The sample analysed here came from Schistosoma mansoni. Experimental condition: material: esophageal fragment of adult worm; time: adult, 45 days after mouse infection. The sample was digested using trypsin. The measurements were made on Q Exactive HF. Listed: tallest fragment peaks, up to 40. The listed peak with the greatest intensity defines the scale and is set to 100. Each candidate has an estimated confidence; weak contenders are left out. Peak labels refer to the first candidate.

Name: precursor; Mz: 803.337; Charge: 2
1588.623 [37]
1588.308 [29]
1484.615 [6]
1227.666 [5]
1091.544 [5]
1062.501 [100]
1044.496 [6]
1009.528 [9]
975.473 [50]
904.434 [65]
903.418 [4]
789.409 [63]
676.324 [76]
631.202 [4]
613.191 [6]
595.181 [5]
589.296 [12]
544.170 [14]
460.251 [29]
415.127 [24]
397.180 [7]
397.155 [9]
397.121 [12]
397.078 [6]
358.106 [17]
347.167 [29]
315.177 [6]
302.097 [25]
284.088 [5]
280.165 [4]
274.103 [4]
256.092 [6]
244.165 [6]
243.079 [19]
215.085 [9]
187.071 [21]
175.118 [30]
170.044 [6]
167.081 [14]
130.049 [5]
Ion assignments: 175.118 -> y1, 187.071 -> internal GE, 215.085 -> a2, 243.079 -> b2, 256.092 -> internal GES-H2O, 274.103 -> internal GES, 284.088 -> internal DGE-H2O, 302.097 -> internal DGE, 347.167 -> y3, 358.106 -> b3, 397.121 -> b4-H2O, 415.127 -> b4, 460.251 -> y4, 544.170 -> b5, 589.296 -> y5, 613.191 -> b6-H2O, 631.202 -> b6, 676.324 -> y6, 789.409 -> y7, 904.434 -> y8, 975.473 -> y9, 1044.496 -> y10-H2O, 1062.501 -> y10
What it could be:
#1 [Gln->pyro-Glu]-QMDGESADISEIGDR (99%)
Modifications: cyclisation to pyroglutamate on the N-terminus | Molecular formula: C63H100N18O29S | Monoisotopic mass: 1604.6624 Da | Intensity explained: 79% | Backbone bonds with an ion: 12 of 14 | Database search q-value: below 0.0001